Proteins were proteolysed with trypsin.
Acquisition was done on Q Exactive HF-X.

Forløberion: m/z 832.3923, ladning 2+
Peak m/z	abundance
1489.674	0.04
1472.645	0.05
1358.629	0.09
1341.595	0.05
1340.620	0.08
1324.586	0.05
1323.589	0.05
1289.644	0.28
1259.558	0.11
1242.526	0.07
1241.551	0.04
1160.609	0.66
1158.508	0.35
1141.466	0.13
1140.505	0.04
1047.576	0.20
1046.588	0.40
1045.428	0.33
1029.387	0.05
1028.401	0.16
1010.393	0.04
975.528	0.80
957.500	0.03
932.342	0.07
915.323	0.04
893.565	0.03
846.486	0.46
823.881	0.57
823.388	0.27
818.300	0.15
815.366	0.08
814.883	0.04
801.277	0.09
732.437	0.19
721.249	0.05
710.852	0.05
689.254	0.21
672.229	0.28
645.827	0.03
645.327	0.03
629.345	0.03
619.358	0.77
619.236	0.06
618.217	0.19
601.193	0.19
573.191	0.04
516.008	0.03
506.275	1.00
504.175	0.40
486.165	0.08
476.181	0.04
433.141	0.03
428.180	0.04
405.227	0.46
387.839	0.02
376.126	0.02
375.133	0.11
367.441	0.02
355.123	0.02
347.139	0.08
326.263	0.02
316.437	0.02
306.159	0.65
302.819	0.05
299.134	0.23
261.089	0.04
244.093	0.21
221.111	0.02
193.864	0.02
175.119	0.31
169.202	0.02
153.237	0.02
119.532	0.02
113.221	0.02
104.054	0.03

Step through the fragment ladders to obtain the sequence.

In neutral form, the 2+ precursor at m/z 832.3923 has a mass of 1662.770 Da.

For the y series, read from the C-terminus and start from water plus a proton (19.018):
y1 175.119: +156.101 = R
y2 306.159: +131.040 = M
y3 405.227: +99.068 = V
y4 506.275: +101.048 = T
y5 619.358: +113.083 = L/I
y6 732.437: +113.079 = L/I
y7 846.486: +114.049 = N
y8 975.528: +129.042 = E
y10 1160.609: +185.081 = a gap consistent with A + N, or G + Q
y11 1289.644: +129.035 = E
From the last y ion to the whole peptide (MH+): 374.13 = a gap of unknown composition

b series, reading in from the N-terminus, initial value a proton (1.007):
b ion 244.093: +243.086 = a gap consistent with D + Q, or E + N, or G + W
b ion 375.133: +131.040 = M
b ion 504.175: +129.042 = E
b ion 618.217: +114.042 = N
b ion 689.254: +71.037 = A
b ion 818.300: +129.046 = E
b ion 932.342: +114.042 = N
b ion 1045.428: +113.086 = L/I
b ion 1158.508: +113.080 = L/I
b ion 1259.558: +101.050 = T
b ion 1358.629: +99.071 = V
b ion 1489.674: +131.045 = M
From the final b ion to the full peptide (MH+, water subtracted): 156.09 = R

Together the steps give (243.086 Da)MENAENLLTVMR, with each open stretch written as its mass. L stands for leucine or isoleucine, which have the same mass.

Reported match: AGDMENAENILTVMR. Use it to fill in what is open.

243.086 = AGD (calculated 243.086)
The peptide's calculated mass is 1662.771 Da.

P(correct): 0.99
Identified fragments: 506.275 y4 | 975.528 y8 | 619.358 y5 | 1160.609 y10 | 306.159 y2 | 823.881 precursor-17^2+ | 405.227 y3 | 846.486 y7 | 504.175 b5 | 1158.508 b11 | 1045.428 b10 | 175.119 y1 | 672.229 b7-17 | 1289.644 y11 | 823.388 precursor-18^2+ | 244.093 b3 | 689.254 b7 | 732.437 y6 | 601.193 b6-17 | 618.217 b6 | 1028.401 b10-17 | 818.300 b8 | 375.133 b4 | 1259.558 b12 | 801.277 b8-17 | 1358.629 b13 | 486.165 b5-18 | 347.139 a4 | 1340.620 b13-18 | 1242.526 b12-17 | 932.342 b9 | 710.852 y12^2+ | 1472.645 b14-17 | 1341.595 b13-17 | 476.181 a5 | 1140.505 b11-18 | 1241.551 b12-18 | 1489.674 b14 | 261.089 internal ME | 915.323 b9-17 | 433.141 internal GDME | 645.827 y11^2+ isotope | 104.054 immonium M | 645.327 y11^2+